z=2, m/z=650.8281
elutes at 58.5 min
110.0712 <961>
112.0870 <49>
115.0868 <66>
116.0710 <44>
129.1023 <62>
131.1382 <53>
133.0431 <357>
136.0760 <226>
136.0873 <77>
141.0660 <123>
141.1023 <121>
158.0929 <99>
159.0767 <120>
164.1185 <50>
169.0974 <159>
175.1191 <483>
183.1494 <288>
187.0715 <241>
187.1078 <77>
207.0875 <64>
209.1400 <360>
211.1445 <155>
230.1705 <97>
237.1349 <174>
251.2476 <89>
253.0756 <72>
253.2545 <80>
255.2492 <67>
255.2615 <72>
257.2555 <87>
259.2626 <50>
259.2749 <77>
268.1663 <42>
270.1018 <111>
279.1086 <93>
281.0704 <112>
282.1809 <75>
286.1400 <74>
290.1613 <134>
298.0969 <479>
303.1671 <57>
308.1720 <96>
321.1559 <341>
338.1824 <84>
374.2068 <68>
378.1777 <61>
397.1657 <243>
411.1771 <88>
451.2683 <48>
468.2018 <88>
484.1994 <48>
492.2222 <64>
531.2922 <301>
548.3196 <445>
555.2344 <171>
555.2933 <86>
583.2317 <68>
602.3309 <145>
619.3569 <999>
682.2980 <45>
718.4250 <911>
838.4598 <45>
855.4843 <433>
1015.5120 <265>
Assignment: ADVC[+57.0215]HVAPIYR - 0.99
Modified residues: carbamidomethylation on C4 | Elemental formula: C57H89N17O16S | Share of listed intensity explained: 82% | Bond coverage: 9 of 10 | Protein: P-type domain-containing protein (MGAL_10B026390, A0A8B6FNS5) | Residues: 19-29 | Neutral mass: 1299.642 Da | Cleavage: one end was not made by the enzyme
Interpreted peaks:
y1: 175.1191
y2: 338.1824
y3: 451.2683
y4: 548.3196
y5: 619.3569
y6: 718.4250
y7: 855.4843
y8: 1015.5120
b2: 187.0715
b3: 286.1400
b5: 583.2317
b6: 682.2980
y1-NH3: 158.0929
y2-NH3: 321.1559
y4-NH3: 531.2922
y5-NH3: 602.3309
y7-NH3: 838.4598
a2: 159.0767
a5: 555.2344
AP-CO internal: 141.1023
AP internal: 169.0974
PI-CO internal: 183.1494
HV-CO internal: 209.1400
PI internal: 211.1445
HV internal: 237.1349
VAP internal: 268.1663
C[+57.0215]H-CO internal: 270.1018
API internal: 282.1809
C[+57.0215]H internal: 298.0969
HVA internal: 308.1720
PIY internal: 374.2068
VC[+57.0215]H internal: 397.1657
C[+57.0215]HVA internal: 468.2018
H immonium: 110.0712
R-NH3 immonium: 112.0870
C(cam) immonium: 133.0431
Y immonium: 136.0760

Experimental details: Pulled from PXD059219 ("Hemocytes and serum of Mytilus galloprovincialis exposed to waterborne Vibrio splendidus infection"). The biological source of the sample is Mytilus galloprovincialis. Sample details: run type: fraction series; material: hemocytes; tmt mix: 5 control and 5 Vibrio splendidus infected pools; fraction: high pH fraction 2. Protein digestion was performed with trypsin. Spectrometer: LTQ Orbitrap Elite.